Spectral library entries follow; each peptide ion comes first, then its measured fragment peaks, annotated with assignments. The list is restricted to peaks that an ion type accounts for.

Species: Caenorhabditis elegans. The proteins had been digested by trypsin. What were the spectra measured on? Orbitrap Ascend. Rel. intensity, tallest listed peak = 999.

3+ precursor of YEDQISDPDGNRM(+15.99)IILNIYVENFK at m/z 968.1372
1305.647 : 258 <y22++>
1297.132 : 49 <y22-NH3++>
1273.640 : 89 <y22-CH4SO++>
1252.690 : 46 <y10+>
1248.144 : 47 <y21++>
1239.605 : 53 <y21-NH3++>
1184.101 : 312 <y20++>
1139.604 : 145 <y9+>
1127.561 : 999 <y19++>
1119.051 : 51 <y19-NH3++>
1095.559 : 224 <y19-CH4SO++>
1084.052 : 142 <y18++>
1052.047 : 117 <y18-CH4SO++>
1026.531 : 953 <y8+>
1018.016 : 41 <y17-NH3++>
962.132 : 69 <precursor-H2O+++>
920.501 : 181 <y15++>
912.483 : 92 <y7+>
882.405 : 43 <b15++>
851.339 : 82 <b7+>
834.953 : 45 <y13++>
799.402 : 194 <y6+>
782.372 : 44 <y6-NH3+>
649.279 : 172 <b5+>
636.334 : 73 <y5+>
621.289 : 59 <a5+>
537.267 : 90 <y4+>
536.198 : 255 <b4+>
408.224 : 45 <y3+>
408.139 : 146 <b3+>
357.177 : 44 <internal-DQI>
294.183 : 46 <y2+>
293.113 : 227 <b2+>
265.118 : 235 <a2+>
244.092 : 187 <internal-DQ>
136.075 : 271 <imm Y>
129.102 : 51 <y1-H2O+>
P(correct): 99%

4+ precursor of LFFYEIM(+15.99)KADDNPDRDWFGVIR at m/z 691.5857
1097.024 : 50 <y18++>
1065.022 : 42 <y18-CH4SO++>
1033.003 : 70 <y17++ isotope>
1032.496 : 45 <y17++>
1001.003 : 56 <y17-CH4SO++ isotope>
1000.509 : 41 <y17-CH4SO++>
975.959 : 90 <y16++>
944.457 : 89 <y16-CH4SO++ isotope>
943.961 : 70 <y16-CH4SO++>
902.440 : 116 <y15++>
884.085 : 276 <y21+++>
838.394 : 157 <y14++>
835.062 : 999 <y20+++>
829.396 : 41 <y14-H2O++>
802.875 : 70 <y13++>
786.039 : 271 <y19+++>
777.441 : 40 <y6+>
745.863 : 94 <y12++ isotope>
745.362 : 74 <y12++>
731.685 : 103 <y18+++>
688.672 : 88 <y17+++>
687.849 : 257 <y11++>
630.828 : 61 <y10++>
524.788 : 52 <y8++>
444.292 : 41 <y4+>
440.182 : 66 <internal-FYE>
408.227 : 40 <b3+>
311.139 : 51 <internal-FY>
283.144 : 109 <internal-FY-CO>
261.160 : 269 <b2+>
233.165 : 641 <a2+>
175.119 : 45 <y1+>
136.076 : 154 <imm Y>
120.081 : 399 <imm F>
P(correct): 99%

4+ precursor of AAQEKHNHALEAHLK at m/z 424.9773
781.456 : 425 <y7+>
713.880 : 174 <y12++>
710.420 : 693 <y6+>
650.826 : 136 <b12++>
615.303 : 355 <b11++>
597.336 : 637 <y5+>
585.313 : 276 <y10++>
550.783 : 129 <b10++>
542.622 : 999 <y14+++>
518.943 : 338 <y13+++>
516.784 : 132 <y9++>
494.240 : 271 <b9++>
476.256 : 129 <y12+++>
468.293 : 299 <y4+>
459.761 : 156 <y8++>
458.723 : 255 <b8++>
451.231 : 206 <internal-HALE>
420.972 : 209 <precursor-NH3++++ isotope>
420.722 : 202 <precursor-NH3++++>
407.469 : 313 <y14++++ isotope>
407.217 : 315 <y14++++>
397.255 : 193 <y3+>
338.146 : 156 <internal-EAH>
260.197 : 409 <y2+>
252.109 : 159 <internal-HN>
251.150 : 150 <internal-HL>
234.650 : 305 <y4++>
209.103 : 165 <internal-HA>
200.103 : 201 <internal-AQ>
147.113 : 474 <y1+>
143.081 : 424 <b2+>
130.086 : 332 <y1-NH3+>
129.102 : 666 <y1-H2O+>
115.087 : 960 <a2+>
110.071 : 866 <imm H>
101.071 : 170 <imm Q>
P(correct): 99%

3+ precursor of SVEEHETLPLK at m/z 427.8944
925.428 : 16 <b8+>
837.482 : 55 <y7+>
812.342 : 14 <b7+>
794.330 : 13 <b7-H2O+>
700.424 : 107 <y6+>
682.412 : 15 <y6-H2O+>
597.822 : 88 <y10++>
571.381 : 63 <y5+>
548.288 : 346 <y9++>
539.282 : 464 <y9-H2O++>
525.194 : 32 <internal-EEHE>
483.766 : 43 <y8++>
481.241 : 28 <internal-HETL>
474.761 : 48 <y8-H2O++>
470.333 : 30 <y4+>
419.245 : 180 <y7++>
396.151 : 46 <internal-EEH>
378.141 : 59 <internal-EEH-H2O>
357.249 : 194 <y3+>
267.109 : 39 <internal-EH>
260.197 : 42 <y2+>
249.098 : 18 <internal-EH-H2O>
231.098 : 28 <internal-ET>
211.144 : 26 <internal-LP>
187.108 : 113 <b2+>
183.149 : 48 <internal-LP-CO>
159.113 : 999 <a2+>
147.113 : 173 <y1+>
130.086 : 109 <y1-NH3+>
129.102 : 97 <y1-H2O+>
110.071 : 64 <imm H>
102.055 : 12 <imm E>
P(correct): 99%